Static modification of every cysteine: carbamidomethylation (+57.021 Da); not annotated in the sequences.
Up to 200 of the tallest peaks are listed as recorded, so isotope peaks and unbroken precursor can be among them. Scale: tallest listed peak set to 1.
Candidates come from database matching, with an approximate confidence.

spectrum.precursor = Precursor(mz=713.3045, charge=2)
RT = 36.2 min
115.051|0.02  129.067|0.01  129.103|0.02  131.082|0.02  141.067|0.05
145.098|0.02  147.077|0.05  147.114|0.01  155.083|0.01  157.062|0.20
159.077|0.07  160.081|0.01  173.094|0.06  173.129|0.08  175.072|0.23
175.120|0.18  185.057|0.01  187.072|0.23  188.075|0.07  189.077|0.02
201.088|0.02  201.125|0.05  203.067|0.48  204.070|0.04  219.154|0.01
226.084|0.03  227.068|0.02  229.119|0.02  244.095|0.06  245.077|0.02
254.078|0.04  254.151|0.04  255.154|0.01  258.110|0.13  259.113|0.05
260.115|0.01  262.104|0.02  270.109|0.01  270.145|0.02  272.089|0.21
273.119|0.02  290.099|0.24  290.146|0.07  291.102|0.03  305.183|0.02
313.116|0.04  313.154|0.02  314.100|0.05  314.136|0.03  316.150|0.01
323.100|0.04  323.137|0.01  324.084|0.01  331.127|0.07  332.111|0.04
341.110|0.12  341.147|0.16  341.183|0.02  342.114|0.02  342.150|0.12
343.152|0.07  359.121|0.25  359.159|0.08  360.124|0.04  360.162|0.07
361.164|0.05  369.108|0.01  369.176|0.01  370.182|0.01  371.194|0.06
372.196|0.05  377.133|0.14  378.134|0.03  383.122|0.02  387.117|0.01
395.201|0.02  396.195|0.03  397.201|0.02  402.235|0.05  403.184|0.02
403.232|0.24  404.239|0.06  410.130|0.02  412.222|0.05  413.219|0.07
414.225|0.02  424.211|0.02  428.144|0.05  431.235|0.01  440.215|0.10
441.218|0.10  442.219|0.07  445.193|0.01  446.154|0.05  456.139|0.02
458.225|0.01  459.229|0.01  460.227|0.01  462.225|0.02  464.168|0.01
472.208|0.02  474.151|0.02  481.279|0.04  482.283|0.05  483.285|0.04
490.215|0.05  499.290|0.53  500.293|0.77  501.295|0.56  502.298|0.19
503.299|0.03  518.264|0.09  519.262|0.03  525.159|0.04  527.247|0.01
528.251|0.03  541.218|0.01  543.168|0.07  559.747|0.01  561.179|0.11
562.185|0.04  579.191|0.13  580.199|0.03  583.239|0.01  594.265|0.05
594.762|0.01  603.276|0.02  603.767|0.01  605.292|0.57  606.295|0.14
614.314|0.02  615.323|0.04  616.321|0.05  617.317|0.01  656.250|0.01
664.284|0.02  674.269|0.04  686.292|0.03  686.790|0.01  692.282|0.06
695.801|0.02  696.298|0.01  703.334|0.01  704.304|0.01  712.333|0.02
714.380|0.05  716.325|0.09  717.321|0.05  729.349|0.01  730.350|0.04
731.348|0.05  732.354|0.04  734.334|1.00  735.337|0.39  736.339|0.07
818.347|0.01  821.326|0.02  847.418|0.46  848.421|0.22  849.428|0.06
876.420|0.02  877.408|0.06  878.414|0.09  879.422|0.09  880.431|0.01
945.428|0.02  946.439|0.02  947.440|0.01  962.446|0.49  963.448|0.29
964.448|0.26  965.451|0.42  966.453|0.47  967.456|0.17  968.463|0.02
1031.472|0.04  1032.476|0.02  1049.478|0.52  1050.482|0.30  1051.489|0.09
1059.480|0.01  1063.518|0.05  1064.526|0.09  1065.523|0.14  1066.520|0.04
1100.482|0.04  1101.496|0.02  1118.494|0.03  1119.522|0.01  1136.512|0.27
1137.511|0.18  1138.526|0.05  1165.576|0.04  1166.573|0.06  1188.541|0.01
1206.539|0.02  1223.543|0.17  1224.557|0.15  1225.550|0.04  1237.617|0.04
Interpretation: SDSSSDIESDLDR (99%)
Modified residues: none
Elemental formula: C54H88N16O29
Mass error: +2.9 ppm
Explained intensity: 53%
Bond coverage: 11 of 12
Source protein: Dual specificity protein phosphatase 6 (DUSP6, Q16828)
Organism: Homo sapiens
Assigned peaks: a2 at 175.072 | y1 at 175.120 | b2-H2O at 185.057 | internal-DI-CO at 201.125 | b2 at 203.067 | b2 iso1 at 204.070 | internal-DI at 229.119 | a3 at 262.104 | b3-H2O at 272.089 | y2-NH3 at 273.119 | b3 at 290.099 | y2 at 290.146 | b3 iso1 at 291.102 | internal-ESD-H2O at 314.100 | internal-SDI at 316.150 | internal-ESD at 332.111 | b4-H2O at 359.121 | y6-NH3²⁺ at 359.159 | b4-H2O iso1 at 360.124 | b4 at 377.133 | b4 iso1 at 378.134 | internal-SSDI at 403.184 | y3 at 403.232 | y3 iso1 at 404.239 | y7²⁺ at 424.211 | internal-SDIE at 445.193 | b5-H2O at 446.154 | b5 at 464.168 | y4 at 518.264 | y4 iso1 at 519.262 | b6-H2O at 561.179 | b6-H2O iso1 at 562.185 | b6 at 579.191 | b6 iso1 at 580.199 | y11-H2O²⁺ at 603.276 | y11-NH3²⁺ at 603.767 | y5 at 605.292 | y5 iso1 at 606.295 | a7 at 664.284 | b7-H2O at 674.269 | b7 at 692.282 | p-H2O²⁺ at 704.304 | y6-H2O at 716.325 | y6 at 734.334 | y6 iso1 at 735.337 | y6 iso2 at 736.339 | b8 at 821.326 | y7 at 847.418 | y7 iso1 at 848.421 | y7 iso2 at 849.428 | y8-NH3 at 945.428 | y8 at 962.446 | y8 iso1 at 963.448 | y8 iso2 at 964.448 | y9-H2O at 1031.472 | y9-H2O iso1 at 1032.476 | y9 at 1049.478 | y9 iso1 at 1050.482 | y9 iso2 at 1051.489 | y10-H2O at 1118.494 | y10 at 1136.512 | y10 iso1 at 1137.511 | y11 at 1223.543 | y11 iso1 at 1224.557 | y11 iso2 at 1225.550

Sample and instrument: The sample was sourced from Homo sapiens. The fragments were produced by HCD.